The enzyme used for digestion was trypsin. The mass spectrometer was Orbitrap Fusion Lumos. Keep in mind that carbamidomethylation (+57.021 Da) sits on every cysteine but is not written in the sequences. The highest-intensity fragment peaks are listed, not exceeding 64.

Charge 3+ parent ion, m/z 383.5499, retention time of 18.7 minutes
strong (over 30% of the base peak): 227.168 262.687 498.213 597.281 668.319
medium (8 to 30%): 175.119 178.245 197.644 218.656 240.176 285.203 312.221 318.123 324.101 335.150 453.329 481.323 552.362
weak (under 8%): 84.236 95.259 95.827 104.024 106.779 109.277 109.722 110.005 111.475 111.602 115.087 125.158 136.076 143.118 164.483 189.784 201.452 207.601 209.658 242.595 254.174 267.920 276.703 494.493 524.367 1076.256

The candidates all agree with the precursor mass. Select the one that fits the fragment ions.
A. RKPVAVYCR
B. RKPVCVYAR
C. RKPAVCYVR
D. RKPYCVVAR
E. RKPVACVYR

Choice A (RKPVAVYCR).

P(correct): 99%
Ion assignments: 175.119 y1 +R, 335.150 y2 +C, 498.213 y3 +Y, 597.281 y4 +V, 668.319 y5 +A, 285.203 b2 +RK, 481.323 b4 +PV, 552.362 b5 +A, 318.123 y2-NH3, 453.329 a4, 524.367 a5, 136.076 imm. Y